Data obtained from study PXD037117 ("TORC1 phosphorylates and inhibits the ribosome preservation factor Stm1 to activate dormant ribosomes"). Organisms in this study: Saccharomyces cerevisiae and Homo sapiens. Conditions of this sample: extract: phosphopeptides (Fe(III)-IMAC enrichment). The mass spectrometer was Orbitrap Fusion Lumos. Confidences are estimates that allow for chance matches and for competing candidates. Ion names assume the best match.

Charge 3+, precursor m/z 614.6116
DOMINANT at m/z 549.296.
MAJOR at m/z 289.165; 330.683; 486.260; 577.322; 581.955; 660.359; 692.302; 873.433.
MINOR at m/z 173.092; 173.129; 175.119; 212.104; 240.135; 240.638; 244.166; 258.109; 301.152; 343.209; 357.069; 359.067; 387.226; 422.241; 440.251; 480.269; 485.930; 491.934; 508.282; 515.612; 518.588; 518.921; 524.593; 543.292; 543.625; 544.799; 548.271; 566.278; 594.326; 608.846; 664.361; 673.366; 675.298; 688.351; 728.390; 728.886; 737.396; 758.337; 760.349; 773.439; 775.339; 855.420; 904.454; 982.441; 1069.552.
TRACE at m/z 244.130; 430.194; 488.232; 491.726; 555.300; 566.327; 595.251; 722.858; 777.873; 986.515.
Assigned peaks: {"y1": 175.119, "y5": 675.298, "b2": 173.092, "b3": 301.152, "b4": 430.194, "b7": 760.349, "b8": 873.433, "b9": 986.515, "y3-H3PO4": 343.209, "y4-H3PO4": 480.269, "y4-H3PO4 2+": 240.638, "y5-H3PO4": 577.322, "y5-H3PO4 2+": 289.165, "y6-H3PO4": 758.337, "b8-H2O": 855.420, "b10-H3PO4": 1069.552, "parent-H3PO4 3+": 581.955}
Top candidate: TAQEKDSLIT(ph)PHVS(ph)R (high)
Molecular formula: C71H122N22O31P2; Precursor error: +0.4 ppm; Bond coverage: 8 of 14; Order taken from the database: T1-A2, K5-S7, P11-S14